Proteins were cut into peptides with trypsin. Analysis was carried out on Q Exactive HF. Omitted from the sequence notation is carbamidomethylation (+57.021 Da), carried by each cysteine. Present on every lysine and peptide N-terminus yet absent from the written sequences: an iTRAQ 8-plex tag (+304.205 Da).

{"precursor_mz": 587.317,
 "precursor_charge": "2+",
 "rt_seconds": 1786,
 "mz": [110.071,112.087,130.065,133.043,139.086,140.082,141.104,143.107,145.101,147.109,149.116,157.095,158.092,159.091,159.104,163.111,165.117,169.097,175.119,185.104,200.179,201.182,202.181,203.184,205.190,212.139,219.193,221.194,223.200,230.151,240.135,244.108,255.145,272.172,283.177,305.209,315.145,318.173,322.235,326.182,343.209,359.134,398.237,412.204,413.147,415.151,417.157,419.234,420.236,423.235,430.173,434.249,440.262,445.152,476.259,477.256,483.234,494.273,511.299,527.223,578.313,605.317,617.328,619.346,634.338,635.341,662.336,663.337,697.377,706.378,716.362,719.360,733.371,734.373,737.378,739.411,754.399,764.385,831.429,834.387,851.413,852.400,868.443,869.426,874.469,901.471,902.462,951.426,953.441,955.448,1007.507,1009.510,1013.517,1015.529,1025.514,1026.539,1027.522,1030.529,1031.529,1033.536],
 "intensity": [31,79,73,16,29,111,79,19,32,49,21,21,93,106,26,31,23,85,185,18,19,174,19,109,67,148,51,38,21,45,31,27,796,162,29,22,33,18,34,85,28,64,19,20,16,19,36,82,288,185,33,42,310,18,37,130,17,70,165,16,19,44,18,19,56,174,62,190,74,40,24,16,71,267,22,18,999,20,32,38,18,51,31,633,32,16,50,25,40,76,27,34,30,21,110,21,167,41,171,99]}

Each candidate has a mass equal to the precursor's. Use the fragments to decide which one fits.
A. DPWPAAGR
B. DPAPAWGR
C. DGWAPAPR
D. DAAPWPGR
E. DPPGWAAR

C
Matched b and y ion counts: 3 for A, 3 for B, 13 for C, 3 for D and 3 for E.

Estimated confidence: 0.99
Ion assignments: 112.087 -> immonium R-NH3, 141.104 -> int AP-CO, 158.092 -> y_1-NH3, 159.091 -> immonium W, 169.097 -> int AP, 175.119 -> y_1, 240.135 -> int APA, 244.108 -> int GW, 255.145 -> y_2-NH3, 272.172 -> y_2, 315.145 -> int GWA, 326.182 -> y_3-NH3, 343.209 -> y_3, 420.236 -> b_1, 423.235 -> y_4-NH3, 440.262 -> y_4, 477.256 -> b_2, 494.273 -> y_5-NH3, 511.299 -> y_5, 578.313 -> parent-H2O 2+, 635.341 -> a_3, 663.337 -> b_3, 697.377 -> y_6, 706.378 -> a_4, 716.362 -> b_4-H2O, 734.373 -> b_4, 737.378 -> y_7-NH3, 754.399 -> y_7, 831.429 -> b_5, 874.469 -> a_6, 902.462 -> b_6